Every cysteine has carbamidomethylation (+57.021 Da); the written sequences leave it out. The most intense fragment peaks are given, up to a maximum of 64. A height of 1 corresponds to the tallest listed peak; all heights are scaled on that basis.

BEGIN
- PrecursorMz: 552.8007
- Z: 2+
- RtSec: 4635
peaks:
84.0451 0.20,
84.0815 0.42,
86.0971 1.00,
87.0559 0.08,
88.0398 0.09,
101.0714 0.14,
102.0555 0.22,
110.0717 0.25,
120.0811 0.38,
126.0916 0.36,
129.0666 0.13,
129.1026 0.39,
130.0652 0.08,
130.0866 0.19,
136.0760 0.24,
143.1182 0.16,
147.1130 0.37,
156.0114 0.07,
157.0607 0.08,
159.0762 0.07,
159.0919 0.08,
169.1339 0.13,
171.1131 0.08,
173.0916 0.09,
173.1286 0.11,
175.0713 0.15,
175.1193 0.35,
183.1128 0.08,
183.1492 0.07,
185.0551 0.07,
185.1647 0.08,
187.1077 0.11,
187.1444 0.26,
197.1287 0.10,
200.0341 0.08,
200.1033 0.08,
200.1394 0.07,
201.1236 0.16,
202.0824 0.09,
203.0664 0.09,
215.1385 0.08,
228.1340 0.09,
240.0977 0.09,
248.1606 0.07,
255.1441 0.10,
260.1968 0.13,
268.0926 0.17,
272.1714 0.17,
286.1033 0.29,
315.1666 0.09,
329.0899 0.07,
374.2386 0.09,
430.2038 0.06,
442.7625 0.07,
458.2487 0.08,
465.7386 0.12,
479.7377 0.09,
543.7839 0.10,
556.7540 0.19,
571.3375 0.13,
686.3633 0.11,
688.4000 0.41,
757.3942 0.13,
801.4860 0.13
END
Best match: DSTISNLNLK (99%)
Chemical formula: C46H81N13O18; Calculated monoisotopic mass: 1103.5823 Da; Mass error: +4.2 ppm; Intensity explained: 39%; Backbone bonds with an ion: 6 of 9; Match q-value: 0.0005; Taxon: Caenorhabditis elegans; Measured neutral mass: 1103.587 Da
Fragment matches:
147.1130	y1
260.1968	y2
374.2386	y3
688.4000	y6
801.4860	y7
203.0664	b2
129.1026	y1-H2O
130.0866	y1-NH3
442.7625	y8-H2O++
185.0551	b2-H2O
286.1033	b3-H2O
88.0398	a1
175.0713	a2
315.1666	internal ISN
84.0815	imm. K-NH3
86.0971	imm. L/I
87.0559	imm. N

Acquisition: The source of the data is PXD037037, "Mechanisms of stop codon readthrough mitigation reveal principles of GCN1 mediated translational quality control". The study covers Caenorhabditis elegans and Homo sapiens. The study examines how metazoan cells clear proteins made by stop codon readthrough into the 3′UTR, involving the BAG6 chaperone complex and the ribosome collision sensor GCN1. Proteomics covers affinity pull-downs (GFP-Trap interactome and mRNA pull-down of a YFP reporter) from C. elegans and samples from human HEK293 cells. Cleaved with trypsin. Spectra were acquired by HCD fragmentation; the instrument was Q Exactive HF.